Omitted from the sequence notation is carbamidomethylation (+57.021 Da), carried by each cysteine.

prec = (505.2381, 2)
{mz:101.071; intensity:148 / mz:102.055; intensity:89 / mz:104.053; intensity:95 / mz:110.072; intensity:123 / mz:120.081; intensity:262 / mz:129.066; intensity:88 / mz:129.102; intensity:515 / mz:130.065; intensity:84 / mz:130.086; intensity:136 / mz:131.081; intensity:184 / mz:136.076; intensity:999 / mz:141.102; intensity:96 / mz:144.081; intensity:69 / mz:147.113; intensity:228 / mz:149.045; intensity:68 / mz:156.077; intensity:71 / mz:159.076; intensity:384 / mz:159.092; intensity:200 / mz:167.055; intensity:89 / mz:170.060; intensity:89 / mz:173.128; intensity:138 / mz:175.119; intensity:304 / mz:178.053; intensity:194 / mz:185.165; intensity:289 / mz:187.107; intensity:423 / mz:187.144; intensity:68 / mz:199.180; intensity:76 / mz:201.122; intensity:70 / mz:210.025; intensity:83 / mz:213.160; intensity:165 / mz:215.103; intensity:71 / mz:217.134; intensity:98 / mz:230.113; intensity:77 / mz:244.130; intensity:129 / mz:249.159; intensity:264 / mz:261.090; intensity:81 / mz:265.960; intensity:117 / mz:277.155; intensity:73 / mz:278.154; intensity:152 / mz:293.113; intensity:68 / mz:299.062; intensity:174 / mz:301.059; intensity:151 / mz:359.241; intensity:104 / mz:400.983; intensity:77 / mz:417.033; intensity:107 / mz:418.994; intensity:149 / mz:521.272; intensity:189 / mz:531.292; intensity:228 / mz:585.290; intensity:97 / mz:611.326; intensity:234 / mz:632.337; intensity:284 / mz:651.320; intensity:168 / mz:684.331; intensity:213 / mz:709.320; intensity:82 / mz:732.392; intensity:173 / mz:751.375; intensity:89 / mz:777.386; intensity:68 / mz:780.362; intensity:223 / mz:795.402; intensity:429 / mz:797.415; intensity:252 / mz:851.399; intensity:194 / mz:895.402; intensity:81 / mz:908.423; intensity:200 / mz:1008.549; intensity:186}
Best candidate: TGAEEMIMK [confident]
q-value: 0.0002; Order taken from the database: E5-I7
Identified fragments:
147.11 → y1
278.15 → y2
651.32 → y5
780.36 → y6
851.40 → y7
908.42 → y8
159.08 → b2
230.11 → b3
129.10 → y1-H2O
130.09 → y1-NH3
131.08 → a2
102.06 → E immonium
104.05 → M immonium

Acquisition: The protease here was trypsin. Charge deconvolution was applied to those fragments whose charge was readable.